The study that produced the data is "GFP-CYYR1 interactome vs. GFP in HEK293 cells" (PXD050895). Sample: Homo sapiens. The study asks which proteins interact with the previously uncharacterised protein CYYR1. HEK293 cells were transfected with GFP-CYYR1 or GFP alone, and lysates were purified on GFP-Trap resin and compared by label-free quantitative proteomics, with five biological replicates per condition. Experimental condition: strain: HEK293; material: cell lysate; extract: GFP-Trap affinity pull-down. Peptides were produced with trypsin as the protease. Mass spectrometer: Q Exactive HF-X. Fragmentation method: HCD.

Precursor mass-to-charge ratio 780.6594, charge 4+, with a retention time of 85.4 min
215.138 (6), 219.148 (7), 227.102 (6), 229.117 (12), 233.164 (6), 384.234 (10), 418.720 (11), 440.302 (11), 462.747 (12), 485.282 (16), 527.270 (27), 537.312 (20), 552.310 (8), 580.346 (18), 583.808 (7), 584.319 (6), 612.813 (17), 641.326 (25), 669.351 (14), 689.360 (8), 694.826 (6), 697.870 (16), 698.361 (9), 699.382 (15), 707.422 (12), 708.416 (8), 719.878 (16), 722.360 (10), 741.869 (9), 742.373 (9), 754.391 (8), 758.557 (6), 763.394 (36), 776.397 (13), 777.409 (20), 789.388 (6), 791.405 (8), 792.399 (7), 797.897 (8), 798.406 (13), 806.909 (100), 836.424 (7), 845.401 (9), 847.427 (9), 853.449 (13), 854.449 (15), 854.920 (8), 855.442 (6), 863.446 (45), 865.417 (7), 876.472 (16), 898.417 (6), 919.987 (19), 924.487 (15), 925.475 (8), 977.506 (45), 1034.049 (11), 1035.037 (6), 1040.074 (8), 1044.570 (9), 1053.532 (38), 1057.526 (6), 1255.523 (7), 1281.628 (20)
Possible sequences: {"GGLRPGSLDAEIDLLSSTLAELNGGRGHASR": "probable, 90%"}
Theoretical neutral mass: 3118.6119 Da | Explained intensity: 64% | Bond coverage: 13 of 30 | From protein: Thyroid receptor-interacting protein 6 (TRIP6, Q15654) | Residues: 86-116 | Organism: Homo sapiens | Neutral mass: 3118.608 Da | Order not fixed by the main ion series: G1-R4, P5-D9, A20-R26, G27-R31
Fragment matches: 806.909 is y16(2+) | 977.506 is y19(2+) | 863.446 is y17(2+) | 1053.532 is b11 | 763.394 is y15(2+) | 527.270 is y5 | 641.326 is b13(2+) | 1281.628 is b13 | 919.987 is y18(2+) | 612.813 is y12(2+) | 719.878 is y14(2+) | 697.870 is b14(2+) | 924.487 is b10 | 854.449 is y17-H2O(2+) | 669.351 is y13(2+) | 776.397 is parent-NH3(4+) | 853.449 is b9 | 798.406 is y16-NH3(2+) | 462.747 is b10(2+) | 229.117 is LD internal | 1034.049 is y20(2+) | 418.720 is b9-NH3(2+) | 384.234 is b4 | 754.391 is y15-H2O(2+) | 689.360 is b14-NH3(2+) | 797.897 is y16-H2O(2+) | 583.808 is b12(2+) | 836.424 is b9-NH3 | 215.138 is TL internal